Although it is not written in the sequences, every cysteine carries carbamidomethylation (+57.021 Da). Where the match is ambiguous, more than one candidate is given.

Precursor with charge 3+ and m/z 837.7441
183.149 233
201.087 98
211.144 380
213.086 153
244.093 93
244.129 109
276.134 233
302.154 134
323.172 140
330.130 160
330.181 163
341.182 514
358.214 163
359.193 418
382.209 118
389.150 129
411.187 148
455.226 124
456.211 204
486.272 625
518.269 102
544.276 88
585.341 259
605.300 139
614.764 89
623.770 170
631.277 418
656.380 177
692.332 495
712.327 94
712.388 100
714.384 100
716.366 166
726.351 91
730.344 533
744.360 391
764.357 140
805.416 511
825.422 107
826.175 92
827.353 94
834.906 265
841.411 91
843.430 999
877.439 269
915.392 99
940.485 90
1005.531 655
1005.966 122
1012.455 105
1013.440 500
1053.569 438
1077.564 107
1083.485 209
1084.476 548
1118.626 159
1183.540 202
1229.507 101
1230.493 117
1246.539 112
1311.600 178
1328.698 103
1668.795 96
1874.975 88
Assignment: IGMAEEIVPLFQVAWN[Ammonia-loss]DAANPDK
How sure: likely, 75%
Could also be: anything else, unlikely, 25%
Matched peaks:
mz,ion
359.193,y3
544.276,y5
730.344,y7
827.353,y8
1013.440,y9
1084.476,y10
1183.540,y11
1311.600,y12
1668.795,y15
834.906,y15++
302.154,b3
631.277,b6
744.360,b7
843.430,b8
940.485,b9
1053.569,b10
1328.698,b12
244.129,y2-H2O
341.182,y3-H2O
455.226,y4-H2O
456.211,y4-NH3
712.327,y7-H2O
726.351,b7-H2O
825.422,b8-H2O
716.366,a7
183.149,int PL-CO
201.087,int AE
211.144,int PL
213.086,int PD
276.134,int FQ
330.130,int AEE
358.214,int PLF
389.150,int GMAE
486.272,int PLFQ
585.341,int PLFQV
656.380,int PLFQVA

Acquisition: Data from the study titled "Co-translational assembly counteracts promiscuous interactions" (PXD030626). The sample under study is from Saccharomyces cerevisiae. Sample details: material: affinity pull-down eluate. The proteins were cleaved with trypsin. Instrument: Orbitrap Fusion Lumos. Multiply charged fragments may be listed at their singly charged m/z, since the data were charge-deconvoluted.